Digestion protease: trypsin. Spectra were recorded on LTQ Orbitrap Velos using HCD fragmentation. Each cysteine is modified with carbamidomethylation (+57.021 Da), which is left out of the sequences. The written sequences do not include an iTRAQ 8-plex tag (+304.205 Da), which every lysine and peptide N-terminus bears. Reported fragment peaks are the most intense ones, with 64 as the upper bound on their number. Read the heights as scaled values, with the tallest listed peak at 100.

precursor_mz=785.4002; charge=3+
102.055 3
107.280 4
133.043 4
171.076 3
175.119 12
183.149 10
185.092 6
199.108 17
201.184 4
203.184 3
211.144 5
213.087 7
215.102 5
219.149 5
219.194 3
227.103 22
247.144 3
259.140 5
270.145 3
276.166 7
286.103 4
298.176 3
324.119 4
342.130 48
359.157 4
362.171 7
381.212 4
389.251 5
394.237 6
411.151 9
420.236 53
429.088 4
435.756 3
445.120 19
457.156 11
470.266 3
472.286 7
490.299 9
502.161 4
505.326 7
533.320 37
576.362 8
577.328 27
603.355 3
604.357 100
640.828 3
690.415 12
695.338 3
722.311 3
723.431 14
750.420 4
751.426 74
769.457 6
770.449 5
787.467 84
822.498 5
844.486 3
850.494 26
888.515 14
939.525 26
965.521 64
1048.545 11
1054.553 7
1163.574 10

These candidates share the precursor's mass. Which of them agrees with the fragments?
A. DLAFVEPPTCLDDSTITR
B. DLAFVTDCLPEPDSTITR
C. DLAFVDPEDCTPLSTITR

DLAFVDPEDCTPLSTITR, listed as C.

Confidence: almost certain, 99%
Marked peaks: immonium E at 102.055, immonium C(cam) at 133.043, y1 at 175.119, internal PL-CO at 183.149, internal DP-CO at 185.092, internal TP at 199.108, internal PL at 211.144, internal DP at 213.087, internal VD at 215.102, internal FV-CO at 219.149, internal PE at 227.103, internal FV at 247.144, y2-NH3 at 259.140, y2 at 276.166, internal PLS at 298.176, internal DPE-H2O at 324.119, internal DPE at 342.130, internal FVD at 362.171, y3 at 389.251, y7++ at 394.237, b1 at 420.236, y8-H2O++ at 435.756, internal DPED at 457.156, y4-H2O at 472.286, y4 at 490.299, internal PEDC at 502.161, a2 at 505.326, b2 at 533.320, a3 at 576.362, y5 at 577.328, b3 at 604.357, y6 at 690.415, y12++ at 695.338, a4 at 723.431, b4 at 751.426, y7-H2O at 769.457, y7-H2O isotope at 770.449, y7 at 787.467, a5 at 822.498, b5 at 850.494, y8 at 888.515, b6 at 965.521, y9 at 1048.545, y10 at 1163.574